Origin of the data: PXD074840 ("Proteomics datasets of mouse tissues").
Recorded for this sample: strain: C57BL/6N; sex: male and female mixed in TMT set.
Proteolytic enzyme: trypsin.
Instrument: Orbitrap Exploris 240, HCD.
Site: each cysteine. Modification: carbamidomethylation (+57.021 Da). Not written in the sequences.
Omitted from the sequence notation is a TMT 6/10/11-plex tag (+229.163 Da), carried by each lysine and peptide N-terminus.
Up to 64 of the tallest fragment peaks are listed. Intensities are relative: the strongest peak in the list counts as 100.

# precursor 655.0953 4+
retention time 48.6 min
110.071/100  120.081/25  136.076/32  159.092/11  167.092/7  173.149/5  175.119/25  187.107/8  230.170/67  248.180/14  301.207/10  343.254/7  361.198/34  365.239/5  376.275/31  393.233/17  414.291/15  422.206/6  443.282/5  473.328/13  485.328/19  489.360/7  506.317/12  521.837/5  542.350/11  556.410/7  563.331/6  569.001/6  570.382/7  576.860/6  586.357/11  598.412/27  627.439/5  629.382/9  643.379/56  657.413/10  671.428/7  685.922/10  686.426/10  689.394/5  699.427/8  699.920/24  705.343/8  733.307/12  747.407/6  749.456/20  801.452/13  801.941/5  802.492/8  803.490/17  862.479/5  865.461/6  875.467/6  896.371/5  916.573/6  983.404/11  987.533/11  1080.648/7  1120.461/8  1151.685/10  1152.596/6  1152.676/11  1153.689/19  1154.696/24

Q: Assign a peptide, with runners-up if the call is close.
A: NVLKEENIVHSYPCDWR
Conf.: almost certain, 99%

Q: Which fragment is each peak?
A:
immonium H: 110.071
immonium Y: 136.076
immonium W: 159.092
y1: 175.119
tag ion: 230.170
y2: 361.198
b2: 443.282
b5(2+): 521.837
b6(2+): 586.357
b7(2+): 643.379
b8(2+): 699.920
y5: 733.307
b9(2+): 749.456
y6: 896.371
y7: 983.404
y8: 1120.461
b6-H2O: 1153.689
b6-H2O isotope: 1154.696

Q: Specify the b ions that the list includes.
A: b2, b5, b6, b7, b8 and b9.